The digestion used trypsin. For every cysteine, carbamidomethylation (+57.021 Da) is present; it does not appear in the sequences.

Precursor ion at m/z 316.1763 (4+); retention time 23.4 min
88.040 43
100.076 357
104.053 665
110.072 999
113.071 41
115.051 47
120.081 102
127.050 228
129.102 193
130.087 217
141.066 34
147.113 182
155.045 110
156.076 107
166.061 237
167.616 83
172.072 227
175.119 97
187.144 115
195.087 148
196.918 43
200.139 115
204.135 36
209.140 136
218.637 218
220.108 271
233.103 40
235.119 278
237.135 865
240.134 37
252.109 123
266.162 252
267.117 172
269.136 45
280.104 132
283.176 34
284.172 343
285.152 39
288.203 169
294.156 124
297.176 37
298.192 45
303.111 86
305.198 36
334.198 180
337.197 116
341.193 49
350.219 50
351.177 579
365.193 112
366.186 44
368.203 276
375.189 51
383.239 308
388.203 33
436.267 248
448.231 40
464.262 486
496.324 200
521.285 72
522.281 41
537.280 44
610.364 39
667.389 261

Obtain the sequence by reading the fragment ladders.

The precursor is at m/z 316.1763, its charge is 4+, and its neutral mass is 1260.676 Da.

y series read C-terminus first; origin at water plus a proton (19.018):
y1 147.113: +128.095 = K
y2 284.172: +137.059 = H
y3 383.239: +99.067 = V
y4 496.324: +113.085 = L/I
y5 610.364: +114.040 = N
y6 667.389: +57.025 = G
From the final y ion to the whole peptide (MH+): 594.29 = a stretch of undetermined residues

b series (read from the N-terminus; start 1.007, a proton):
b2 237.135: +236.128 = possibly H + V (order not shown)
b3 294.156: +57.021 = G
b4 351.177: +57.021 = G
b5 464.262: +113.085 = L/I

Given the precursor mass, the b ion at 464.262 and the y ion at 667.389 break bonds that are 131.04 apart: M

Sequence with mass gaps: [236.128]GGLMGNLVHK. Any L could be I.

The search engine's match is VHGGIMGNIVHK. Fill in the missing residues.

- VH: calculated 236.127, observed 236.128
The peptide's calculated mass is 1260.676 Da.

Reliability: 0.99
Ion assignments: 104.053 -> M immonium, 110.072 -> H immonium, 115.051 -> GG internal, 129.102 -> y_1-H2O, 130.087 -> y_1-NH3, 147.113 -> y_1, 172.072 -> GN internal, 195.087 -> HG internal, 209.140 -> a_2, 237.135 -> b_2, 252.109 -> HGG internal, 266.162 -> a_3, 284.172 -> y_2, 294.156 -> b_3, 297.176 -> y_5-NH3²⁺, 303.111 -> MGN internal, 334.198 -> y_6²⁺, 350.219 -> IVH internal, 351.177 -> b_4, 365.193 -> HGGI internal, 383.239 -> y_3, 436.267 -> a_5, 464.262 -> b_5, 496.324 -> y_4, 610.364 -> y_5, 667.389 -> y_6